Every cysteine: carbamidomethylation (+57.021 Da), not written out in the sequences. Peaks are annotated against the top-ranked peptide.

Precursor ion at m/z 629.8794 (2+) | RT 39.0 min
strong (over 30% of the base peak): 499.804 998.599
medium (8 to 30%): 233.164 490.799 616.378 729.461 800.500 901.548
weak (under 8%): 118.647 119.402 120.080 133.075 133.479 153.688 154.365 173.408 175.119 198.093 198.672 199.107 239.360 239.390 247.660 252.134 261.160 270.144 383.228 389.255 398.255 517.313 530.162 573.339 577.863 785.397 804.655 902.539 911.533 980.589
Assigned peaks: 175.119 is y1+, 389.255 is y3+, 517.313 is y4+, 616.378 is y5+, 729.461 is y6+, 800.500 is y7+, 901.548 is y8+, 998.599 is y9+, 499.804 is y9++, 573.339 is y10++, 261.160 is b2+, 980.589 is y9-H2O+, 490.799 is y9-H2O++, 233.164 is a2+, 199.107 is int PT, 252.134 is int PTA-H2O, 270.144 is int PTA, 383.228 is int PTAL, 120.080 is Imm-F
Best hit: LFPTALVQTIR - 0.99
Chemical formula: C59H99N15O15
Calculated mass: 1257.7445 Da
Explained intensity: 86%
Source protein: Glycosyl transferase family 2 (FEAC_13890, A0A0D8FX89)
Organism: Ferrimicrobium acidiphilum

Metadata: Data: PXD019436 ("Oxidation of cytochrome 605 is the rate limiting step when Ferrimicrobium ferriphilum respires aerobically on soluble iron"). The analysed material came from Ferrimicrobium acidiphilum DSM 19497. The sample: strain: DSM 19497; material: cells. Protein digestion was performed with trypsin. Spectra were acquired by HCD fragmentation; the instrument was Orbitrap Fusion.